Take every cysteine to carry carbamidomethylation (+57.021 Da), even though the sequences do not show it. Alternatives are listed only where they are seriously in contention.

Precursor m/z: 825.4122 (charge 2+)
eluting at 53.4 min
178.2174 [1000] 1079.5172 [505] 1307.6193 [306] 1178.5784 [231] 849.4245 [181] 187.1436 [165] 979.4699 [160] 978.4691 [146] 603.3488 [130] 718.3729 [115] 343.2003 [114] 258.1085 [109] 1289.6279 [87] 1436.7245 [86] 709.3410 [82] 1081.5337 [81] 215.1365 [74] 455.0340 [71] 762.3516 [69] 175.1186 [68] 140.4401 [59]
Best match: TLQEVTEMDSVK(gg)R
Reliability: 99%
Monoisotopic mass: 1648.8090 Da | Matched intensity: 64% | Order not shown by the fragments: T1-L2, S10-K12
Fragment ions:
175.1186: y1
603.3488: y4
718.3729: y5
849.4245: y6
978.4691: y7
1079.5172: y8
1178.5784: y9
1307.6193: y10
215.1365: b2
343.2003: b3
1289.6279: y10-18
709.3410: y11-18^2
187.1436: a2
258.1085: QE internal
979.4699: y7 13C

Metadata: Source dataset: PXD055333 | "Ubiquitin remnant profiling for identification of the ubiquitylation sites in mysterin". The sample was prepared from Homo sapiens. Recorded for this sample: strain: HEK293T; material: cells; genotype: mysterin wild type overexpression; extract: K-ε-GG ubiquitin remnant peptide enrichment. Proteins were subjected to digestion with trypsin. The spectra come from Orbitrap Fusion Lumos, and fragmentation was by HCD.